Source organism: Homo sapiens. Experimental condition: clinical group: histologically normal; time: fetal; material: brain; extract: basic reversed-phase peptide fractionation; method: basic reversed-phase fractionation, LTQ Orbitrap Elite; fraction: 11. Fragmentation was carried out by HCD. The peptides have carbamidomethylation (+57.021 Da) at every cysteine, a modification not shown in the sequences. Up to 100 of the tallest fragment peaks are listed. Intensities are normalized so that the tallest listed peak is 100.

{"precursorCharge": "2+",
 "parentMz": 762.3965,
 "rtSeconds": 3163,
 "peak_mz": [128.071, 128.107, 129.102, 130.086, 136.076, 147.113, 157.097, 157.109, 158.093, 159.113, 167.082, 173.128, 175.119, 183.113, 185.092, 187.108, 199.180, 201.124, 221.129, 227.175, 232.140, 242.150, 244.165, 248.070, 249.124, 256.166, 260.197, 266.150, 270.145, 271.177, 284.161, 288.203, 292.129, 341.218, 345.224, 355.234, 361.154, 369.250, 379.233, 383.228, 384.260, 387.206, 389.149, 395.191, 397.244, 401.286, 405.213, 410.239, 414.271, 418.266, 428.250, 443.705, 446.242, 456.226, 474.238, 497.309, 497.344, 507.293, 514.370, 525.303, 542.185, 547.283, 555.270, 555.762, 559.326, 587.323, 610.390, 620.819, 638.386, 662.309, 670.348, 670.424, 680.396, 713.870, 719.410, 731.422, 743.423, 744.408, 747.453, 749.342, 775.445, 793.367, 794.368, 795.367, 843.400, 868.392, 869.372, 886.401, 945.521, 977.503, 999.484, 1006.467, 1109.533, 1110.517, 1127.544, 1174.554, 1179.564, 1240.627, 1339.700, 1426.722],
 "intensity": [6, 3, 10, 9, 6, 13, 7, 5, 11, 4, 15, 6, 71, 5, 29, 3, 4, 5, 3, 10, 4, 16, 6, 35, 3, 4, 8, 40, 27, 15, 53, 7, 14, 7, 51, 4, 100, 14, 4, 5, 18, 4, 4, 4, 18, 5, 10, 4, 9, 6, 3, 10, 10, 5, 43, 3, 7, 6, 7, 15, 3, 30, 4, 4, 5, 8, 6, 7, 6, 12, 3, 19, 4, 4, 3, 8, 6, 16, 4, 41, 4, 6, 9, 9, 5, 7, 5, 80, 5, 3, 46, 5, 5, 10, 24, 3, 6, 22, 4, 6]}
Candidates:
#1 PSVLQLHSDSDLGR, probability 99%
Error: +2.9 ppm
Share of listed intensity explained: 57%
Protein's organism: Homo sapiens
Neutral mass: 1522.778 Da
Residues the ladder does not order: S10-D11
Marked peaks: 175.119: y1 +R, 232.140: y2 +G, 345.224: y3 +L, 547.283: y5 +SD, 662.309: y6 +D, 749.342: y7 +S, 886.401: y8 +H, 443.705: y8²⁺, 999.484: y9 +L, 1127.544: y10 +Q, 1240.627: y11 +L, 620.819: y11²⁺, 1339.700: y12 +V, 670.348: y12²⁺, 1426.722: y13 +S, 713.870: y13²⁺, 185.092: b2 +PS, 284.161: b3 +V, 397.244: b4 +L, 525.303: b5 +Q, 638.386: b6 +L, 775.445: b7 +H, 977.503: b9 +SD, 1179.564: b11 +SD, 157.109: y1-H2O, 158.093: y1-NH3, 868.392: y8-H2O, 869.372: y8-NH3, 1109.533: y10-H2O, 1110.517: y10-NH3, 555.270: y10-H2O²⁺, 555.762: y10-NH3²⁺, 167.082: b2-H2O, 266.150: b3-H2O, 379.233: b4-H2O, 507.293: b5-H2O, 157.097: a2, 256.166: a3, 369.250: a4, 497.309: a5, 610.390: a6, 747.453: a7, 159.113: SV-CO internal, 187.108: SV internal, 242.150: LQ internal, 341.218: VLQ internal, 355.234: LQL internal, 428.250: SVLQ internal